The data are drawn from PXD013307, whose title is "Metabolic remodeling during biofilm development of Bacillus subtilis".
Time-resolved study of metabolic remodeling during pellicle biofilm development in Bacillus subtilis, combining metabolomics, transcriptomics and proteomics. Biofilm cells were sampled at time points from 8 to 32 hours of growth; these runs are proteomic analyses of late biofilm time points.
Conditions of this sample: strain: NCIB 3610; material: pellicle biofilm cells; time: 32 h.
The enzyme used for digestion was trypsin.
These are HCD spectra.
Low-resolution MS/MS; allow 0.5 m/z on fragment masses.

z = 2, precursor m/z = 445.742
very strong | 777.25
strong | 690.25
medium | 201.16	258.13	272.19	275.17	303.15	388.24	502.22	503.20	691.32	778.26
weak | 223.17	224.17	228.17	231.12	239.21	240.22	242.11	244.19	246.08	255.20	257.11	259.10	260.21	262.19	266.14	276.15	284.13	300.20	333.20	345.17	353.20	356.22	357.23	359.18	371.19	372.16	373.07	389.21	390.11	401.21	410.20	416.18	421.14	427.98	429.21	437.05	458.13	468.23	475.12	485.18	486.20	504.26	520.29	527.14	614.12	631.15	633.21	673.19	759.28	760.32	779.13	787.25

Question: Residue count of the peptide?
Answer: 8 residues in total.

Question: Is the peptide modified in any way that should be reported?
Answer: Modifications to report: none.

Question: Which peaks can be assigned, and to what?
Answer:
777.25 y7
690.25 y6
778.26 y7 13C
503.20 b5
275.17 y2
258.13 b3
388.24 y3
201.16 b2
691.32 y6 13C
502.22 y4
486.20 b5-17
257.11 y2-18
760.32 y7-17
504.26 b5 13C

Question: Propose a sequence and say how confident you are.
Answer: ISGMNLQK (confidence 0.99)